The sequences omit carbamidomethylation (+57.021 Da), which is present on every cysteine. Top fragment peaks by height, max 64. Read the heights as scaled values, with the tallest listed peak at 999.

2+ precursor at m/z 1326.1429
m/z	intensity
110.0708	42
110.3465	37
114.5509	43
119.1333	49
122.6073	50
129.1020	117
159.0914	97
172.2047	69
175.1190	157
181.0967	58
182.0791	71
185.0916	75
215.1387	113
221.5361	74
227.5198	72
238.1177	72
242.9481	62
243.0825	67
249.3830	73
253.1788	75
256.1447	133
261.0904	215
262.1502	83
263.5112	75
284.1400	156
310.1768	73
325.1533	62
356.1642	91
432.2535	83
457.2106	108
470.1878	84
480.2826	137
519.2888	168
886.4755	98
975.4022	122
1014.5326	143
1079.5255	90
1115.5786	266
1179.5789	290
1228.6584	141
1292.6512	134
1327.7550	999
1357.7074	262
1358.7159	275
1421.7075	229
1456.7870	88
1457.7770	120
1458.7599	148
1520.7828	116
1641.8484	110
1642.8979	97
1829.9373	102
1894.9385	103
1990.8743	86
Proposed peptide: EMITPWSTNAVEITQNM[+15.9949]GISGISR, high, 90%
Modifications: oxidation on M17
Elemental formula: C112H183N31O39S2
Error: -0.7 ppm
Bond coverage: 9 of 23
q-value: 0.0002
Stretches of unproven order: E1-M2, I3-A10, T14-I19, G21-I22
What each peak is: y11 1179.5789, y13-CH4SO isotope 1358.7159, y11-CH4SO 1115.5786, y13-CH4SO 1357.7074, y13 1421.7075, b2 261.0904, y5 519.2888, y1 175.1190, y10-CH4SO 1014.5326, y12-CH4SO 1228.6584, y12 1292.6512, y14 1520.7828, y16-CH4SO 1641.8484, b4-H2O 457.2106, y18-CH4SO 1829.9373, y9-CH4SO 886.4755, W immonium 159.0914, b3-H2O 356.1642, y2 262.1502, y4 432.2535, b2-H2O 243.0825

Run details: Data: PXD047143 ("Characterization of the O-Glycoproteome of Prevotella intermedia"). Sample species: Prevotella intermedia ATCC 25611 = DSM 20706. The sample: strain: ATCC 25611. enzyme=trypsin. Instrument for these spectra: Orbitrap Fusion Lumos.